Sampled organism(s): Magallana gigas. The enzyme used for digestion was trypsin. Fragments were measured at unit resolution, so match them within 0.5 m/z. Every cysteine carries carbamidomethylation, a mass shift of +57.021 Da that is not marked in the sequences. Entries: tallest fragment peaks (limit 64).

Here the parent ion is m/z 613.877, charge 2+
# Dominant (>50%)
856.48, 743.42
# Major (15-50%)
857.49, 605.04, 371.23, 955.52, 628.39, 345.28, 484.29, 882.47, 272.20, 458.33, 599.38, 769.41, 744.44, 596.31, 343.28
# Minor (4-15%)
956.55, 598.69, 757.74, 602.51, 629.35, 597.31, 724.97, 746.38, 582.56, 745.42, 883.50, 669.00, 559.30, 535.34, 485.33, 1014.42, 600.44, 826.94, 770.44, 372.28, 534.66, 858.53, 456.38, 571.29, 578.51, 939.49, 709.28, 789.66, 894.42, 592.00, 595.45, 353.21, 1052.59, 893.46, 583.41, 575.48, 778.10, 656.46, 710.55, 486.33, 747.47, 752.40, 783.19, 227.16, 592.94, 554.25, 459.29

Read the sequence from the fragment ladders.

Precursor m/z 613.877, charge 2+, neutral mass 1225.739 Da.

y fragments, read from the C-terminus, starting with one water and one proton (19.018):
y 345.28: +326.26 = a gap consistent with Y + Y
y 458.33: +113.05 = L/I
y 628.39: +170.06 = possibly A + V, or G + L/I
y 743.42: +115.03 = D
y 856.48: +113.06 = L/I
y 955.52: +99.04 = V
From the end of the y ladder to the whole peptide (MH+): 271.23 = possibly D + R

b series read N-terminus first; origin at a proton (1.007):
b 272.20: +271.19 = possibly D + R
b 371.23: +99.03 = V
b 484.29: +113.06 = L/I
b 599.38: +115.09 = D
b 656.46: +57.08 = G
b 769.41: +112.95 = L/I
b 882.47: +113.06 = L/I
b 939.49: +57.02 = G
b 1052.59: +113.10 = L/I
The gap from the last b ion to the whole peptide (MH+, less water) is 156.15, which corresponds to R

The steps fix {271.19}VLDGLLGLR, where a mass stands for residues that they leave open. L stands for leucine or isoleucine, which have the same mass.

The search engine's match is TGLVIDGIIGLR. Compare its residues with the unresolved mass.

- TGL: calculated 271.153, observed 271.19
Peptide mass: 1225.739 Da (calculated).

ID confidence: 99%
Annotated peaks: y3 345.28, y4 458.33, y6 628.39, y7 743.42, y8 856.48, y9 955.52, b3 272.20, b4 371.23, b5 484.29, b6 599.38, b7 656.46, b8 769.41, b9 882.47, b10 939.49, b11 1052.59, b4-H2O 353.21, b8-NH3 752.40, a4 343.28, a5 456.38, parent-H2O++ 605.04, b4 isotope 372.28, y4 isotope 459.29, b5 isotope 485.33, b6 isotope 600.44, y6 isotope 629.35, y7 isotope 744.44, b8 isotope 770.44, y8 isotope 857.49, b9 isotope 883.50, y9 isotope 956.55